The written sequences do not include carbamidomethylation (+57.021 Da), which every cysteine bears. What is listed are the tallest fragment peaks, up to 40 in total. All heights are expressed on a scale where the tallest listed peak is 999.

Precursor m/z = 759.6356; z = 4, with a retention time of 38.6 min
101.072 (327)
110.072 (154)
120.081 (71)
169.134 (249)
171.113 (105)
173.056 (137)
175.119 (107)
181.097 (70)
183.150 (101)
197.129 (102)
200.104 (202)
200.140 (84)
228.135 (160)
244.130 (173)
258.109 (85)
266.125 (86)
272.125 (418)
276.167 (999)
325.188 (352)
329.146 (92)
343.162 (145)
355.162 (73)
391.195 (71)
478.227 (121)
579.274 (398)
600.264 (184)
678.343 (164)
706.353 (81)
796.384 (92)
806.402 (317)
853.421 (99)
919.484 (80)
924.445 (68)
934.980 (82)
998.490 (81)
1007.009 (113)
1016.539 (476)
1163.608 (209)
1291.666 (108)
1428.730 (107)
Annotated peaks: Imm-Q 101.07; Imm-H 110.07; Imm-F 120.08; int PV-28 169.13; int VA 171.11; b2 173.06; y1 175.12; int PV 197.13; int AQ 200.10; int VQ-28 200.14; int VQ 228.14; a3 244.13; int QE 258.11; int HQ 266.13; b3 272.13; y2 276.17; int PVQ 325.19; int AQE 329.15; b4 343.16; int QEP 355.16; y3 391.20; y4 478.23; y5 579.27; b6 600.26; y6 678.34; y13-17^2 706.35; b8 796.38; y8 806.40; y9 919.48; b9 924.45; y17^2 934.98; y19-17^2 998.49; y19^2 1007.01; y10 1016.54; y11 1163.61; y12 1291.67; y13 1428.73
Suggested sequence: DGVAQEPVQVGSPTIEHQFPLGAVTSDTR, 0.99
Modified residues: none; Formula: C131H207N37O46; Calculated mass: 3034.4996 Da; Intensity explained: 96%; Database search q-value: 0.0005; Species: Equus caballus; Observed mass: 3034.513 Da

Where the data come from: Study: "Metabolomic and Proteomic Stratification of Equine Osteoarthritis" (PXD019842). Sample origin: Equus caballus. Peptides were generated by digestion with trypsin. Acquisition instrument: Q Exactive.